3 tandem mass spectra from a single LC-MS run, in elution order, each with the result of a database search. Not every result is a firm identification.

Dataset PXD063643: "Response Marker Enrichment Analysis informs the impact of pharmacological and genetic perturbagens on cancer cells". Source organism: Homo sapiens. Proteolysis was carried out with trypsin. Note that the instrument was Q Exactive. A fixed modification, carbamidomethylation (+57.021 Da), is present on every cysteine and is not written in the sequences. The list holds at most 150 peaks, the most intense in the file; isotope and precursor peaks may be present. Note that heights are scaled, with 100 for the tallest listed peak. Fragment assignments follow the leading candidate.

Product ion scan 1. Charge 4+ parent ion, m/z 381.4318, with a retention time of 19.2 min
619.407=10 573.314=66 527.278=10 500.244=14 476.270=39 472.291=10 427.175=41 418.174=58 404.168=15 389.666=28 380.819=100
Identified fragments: b6-H2O++ 389.67; b7-H2O++ 418.17; b7++ 427.18; y4 476.27; b4-H3PO4 500.24; y5 573.31
Sequence: HRHS[Phospho]PTGPPGFPR [0.85]
Calculated monoisotopic mass: 1521.6990 Da | Error: -0.6 ppm | Share of listed intensity explained: 63% | Bond coverage: 3 of 12 | From protein: RNA-binding protein 10 (RBM10, P98175) | Protein positions: 86-98 | Order taken from the database: H1-G7, G10-R13

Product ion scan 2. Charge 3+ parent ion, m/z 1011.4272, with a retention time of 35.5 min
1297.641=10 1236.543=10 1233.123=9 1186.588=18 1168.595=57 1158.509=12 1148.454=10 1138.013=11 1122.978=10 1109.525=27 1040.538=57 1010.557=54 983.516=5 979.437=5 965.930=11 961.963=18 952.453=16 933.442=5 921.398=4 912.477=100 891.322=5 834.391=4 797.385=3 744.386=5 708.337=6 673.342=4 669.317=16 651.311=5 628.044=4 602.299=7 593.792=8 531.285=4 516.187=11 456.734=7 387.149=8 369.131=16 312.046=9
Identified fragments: b4 387.15; y10++ 456.73; b5 516.19; y5 531.29; y7 673.34; y8 744.39; y10 912.48; y11 983.52; y12 1040.54; y26-H3PO4++ 1109.53; y27-H3PO4++ 1138.01; y26++ 1158.51; y14 1168.60; y15 1297.64
Sequence: [Acetyl]-AESGESGGPPGSQDS[Phospho]AAGAEGAGAPAAAASAEPK [0.45] / [Acetyl]-AESGESGGPPGS[Phospho]QDSAAGAEGAGAPAAAASAEPK [0.45]
From protein: Ubiquilin-1 (UBQLN1, Q9UMX0) | Protein positions: 2-35

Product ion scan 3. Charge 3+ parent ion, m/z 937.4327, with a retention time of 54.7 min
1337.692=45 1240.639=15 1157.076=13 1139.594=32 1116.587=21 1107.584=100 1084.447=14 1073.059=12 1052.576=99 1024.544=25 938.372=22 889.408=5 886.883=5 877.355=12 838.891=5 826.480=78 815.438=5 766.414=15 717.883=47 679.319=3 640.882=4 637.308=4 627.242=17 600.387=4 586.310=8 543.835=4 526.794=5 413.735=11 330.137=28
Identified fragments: y7++ 413.74; y9++ 526.79; y5 600.39; y13++ 717.88; y14++ 766.41; y7 826.48; y19-H3PO4++ 1024.54; y9 1052.58; b10-H3PO4 1084.45; y10 1139.59; y11 1240.64; y12 1337.69
Sequence: [Acetyl]-ASEAPS[Phospho]PPRS[Phospho]PPPPTSPEPELAQLR [0.75] / [Acetyl]-AS[Phospho]EAPSPPRS[Phospho]PPPPTSPEPELAQLR [0.10]
From protein: Angiogenic factor with G patch and FHA domains 1 (AGGF1, Q8N302) | Protein positions: 2-26